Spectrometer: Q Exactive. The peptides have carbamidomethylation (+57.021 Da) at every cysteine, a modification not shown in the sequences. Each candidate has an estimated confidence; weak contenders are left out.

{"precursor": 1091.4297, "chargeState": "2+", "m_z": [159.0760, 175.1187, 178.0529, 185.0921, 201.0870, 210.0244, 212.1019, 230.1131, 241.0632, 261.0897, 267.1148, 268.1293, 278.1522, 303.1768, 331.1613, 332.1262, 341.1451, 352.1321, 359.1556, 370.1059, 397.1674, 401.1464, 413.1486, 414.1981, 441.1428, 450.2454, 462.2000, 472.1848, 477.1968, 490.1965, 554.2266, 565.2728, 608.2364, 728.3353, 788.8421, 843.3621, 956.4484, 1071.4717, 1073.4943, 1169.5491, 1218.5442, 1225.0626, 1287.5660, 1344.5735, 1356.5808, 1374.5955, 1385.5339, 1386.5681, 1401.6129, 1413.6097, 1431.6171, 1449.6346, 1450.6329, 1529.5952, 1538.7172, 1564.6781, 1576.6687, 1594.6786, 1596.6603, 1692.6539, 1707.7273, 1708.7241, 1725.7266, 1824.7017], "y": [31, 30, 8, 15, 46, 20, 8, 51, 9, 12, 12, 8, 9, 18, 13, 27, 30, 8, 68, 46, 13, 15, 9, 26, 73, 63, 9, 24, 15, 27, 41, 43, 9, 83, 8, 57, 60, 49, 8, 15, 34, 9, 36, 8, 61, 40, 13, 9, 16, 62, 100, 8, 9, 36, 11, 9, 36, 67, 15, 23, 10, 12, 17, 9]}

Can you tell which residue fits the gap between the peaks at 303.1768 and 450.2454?
Gap 147.0686: phenylalanine (F), residue mass 147.0684.

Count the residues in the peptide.
18 residues.

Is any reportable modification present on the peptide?
Yes, the peptide is modified: phosphorylation on S9.

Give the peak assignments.
175.12 [y1 +R], 303.18 [y2 +Q], 450.25 [y3 +F], 565.27 [y4 +D], 728.34 [y5 +Y], 843.36 [y6 +D], 956.45 [y7 +L], 1071.47 [y8 +D], 1218.54 [y9 +F], 1385.53 [y10 +S[+79.9663]], 1529.60 [y12 +GS], 1692.65 [y13 +Y], 159.08 [b2 +SA], 230.11 [b3 +A], 359.16 [b4 +E], 490.20 [b5 +M], 1287.57 [y10-H3PO4], 1374.60 [y11-H3PO4], 1431.62 [y12-H3PO4], 1594.68 [y13-H3PO4], 1725.73 [y14-H3PO4], 212.10 [b3-H2O], 341.15 [b4-H2O], 472.18 [b5-H2O], 331.16 [a4], 462.20 [a5], 201.09 [int AE], 261.09 [int EM], 332.13 [int AEM], 352.13 [int MYG], 554.23 [int YDFQ]

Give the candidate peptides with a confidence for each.
SAAEMYGSS[+79.9663]FDLDYDFQR (prob. 0.98)

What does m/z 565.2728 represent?
Identity of m/z 565.2728: y4 - the last 4 residues (DFQR), charge 1+.